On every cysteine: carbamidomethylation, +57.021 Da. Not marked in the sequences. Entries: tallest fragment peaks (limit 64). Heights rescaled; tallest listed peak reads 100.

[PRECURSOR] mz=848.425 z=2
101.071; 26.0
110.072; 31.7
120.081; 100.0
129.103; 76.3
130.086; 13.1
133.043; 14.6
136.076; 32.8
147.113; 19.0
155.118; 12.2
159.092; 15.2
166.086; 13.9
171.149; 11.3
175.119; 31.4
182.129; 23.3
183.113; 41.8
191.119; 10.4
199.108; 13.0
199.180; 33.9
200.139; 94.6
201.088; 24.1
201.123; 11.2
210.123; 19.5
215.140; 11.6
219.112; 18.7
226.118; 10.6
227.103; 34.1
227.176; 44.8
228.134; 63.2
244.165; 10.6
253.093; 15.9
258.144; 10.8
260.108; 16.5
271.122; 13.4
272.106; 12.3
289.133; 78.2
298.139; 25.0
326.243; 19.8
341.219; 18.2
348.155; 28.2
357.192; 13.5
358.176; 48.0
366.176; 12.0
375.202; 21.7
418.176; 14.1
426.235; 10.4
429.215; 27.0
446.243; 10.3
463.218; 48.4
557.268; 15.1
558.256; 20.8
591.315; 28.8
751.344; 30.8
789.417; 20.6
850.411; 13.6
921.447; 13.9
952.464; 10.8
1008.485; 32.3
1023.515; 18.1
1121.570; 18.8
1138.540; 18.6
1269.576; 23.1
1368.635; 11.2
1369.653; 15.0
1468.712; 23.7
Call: QVFAELSAVCKPEAF
How sure: very strong, 99%
Matched intensity: 63%
Cleavages seen: 11 of 14
Protein match: Peroxisomal bifunctional enzyme (EHHADH, Q08426)
Location: 391-405
Organism: Homo sapiens
Stretches of unproven order: Q1-V2, P12-A14
What each peak is: a1 = 101.071; imm. F = 120.081; imm. C(cam) = 133.043; y1 = 166.086; internal LS-H2O = 183.113; internal PE-CO = 199.108; a2 = 200.139; internal AE = 201.088; internal LS = 201.123; b2-H2O = 210.123; y2-H2O = 219.112; internal PE = 227.103; b2 = 228.134; internal SAV = 258.144; internal VC = 260.108; internal CK = 289.133; internal PEA = 298.139; y3-H2O = 348.155; b3-H2O = 357.192; b3-NH3 = 358.176; b3 = 375.202; internal SAVC = 418.176; internal KPEA = 426.235; b4-NH3 = 429.215; b4 = 446.243; y4 = 463.218; b5-H2O = 557.268; b5-NH3 = 558.256; y5 = 591.315; y6 = 751.344; y7 = 850.411; y8 = 921.447; y9 = 1008.485; y10 = 1121.570; y13 = 1468.712

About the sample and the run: Sample from Homo sapiens. Fragmentation was done with HCD.